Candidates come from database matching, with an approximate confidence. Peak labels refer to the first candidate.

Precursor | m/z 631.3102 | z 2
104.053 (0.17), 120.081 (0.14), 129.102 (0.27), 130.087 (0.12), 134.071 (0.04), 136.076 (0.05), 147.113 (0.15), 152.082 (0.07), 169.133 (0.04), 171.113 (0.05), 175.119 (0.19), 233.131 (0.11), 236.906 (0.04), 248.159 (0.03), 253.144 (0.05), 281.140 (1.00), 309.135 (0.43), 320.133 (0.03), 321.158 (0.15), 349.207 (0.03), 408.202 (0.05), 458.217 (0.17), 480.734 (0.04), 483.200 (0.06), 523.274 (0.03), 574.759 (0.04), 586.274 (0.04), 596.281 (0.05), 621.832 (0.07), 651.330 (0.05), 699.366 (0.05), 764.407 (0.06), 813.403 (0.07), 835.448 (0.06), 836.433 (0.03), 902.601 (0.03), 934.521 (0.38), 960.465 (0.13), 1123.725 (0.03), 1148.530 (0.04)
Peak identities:
y1: 147.113
y2: 321.158
y3: 458.217
y4: 586.274
y5: 699.366
y6: 813.403
y7: 960.465
y7++: 480.734
y9: 1148.530
y9++: 574.759
b2: 171.113
y1-H2O: 129.102
y1-NH3: 130.087
Imm-M: 104.053
Imm-F: 120.081
Top candidate: LGMFNIQHC[+71.0371]K, 90%
Modifications: propionamide on C9; Precursor error: -3.9 ppm; Protein match: Alpha-1-antitrypsin (SERPINA1, P01009); Location: 248-257; Organism: Homo sapiens; Observed mass: 1260.606 Da; Order not fixed by the main ion series: none

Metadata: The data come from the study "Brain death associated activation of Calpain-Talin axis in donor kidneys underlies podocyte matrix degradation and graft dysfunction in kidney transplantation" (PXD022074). Source organism: Homo sapiens. Conditions of this sample: run type: fraction series; material: kidney cortex biopsy, pooled; fraction: gel slice 12. Peptides were generated by digestion with trypsin. Mass spectrometer used: Q Exactive HF.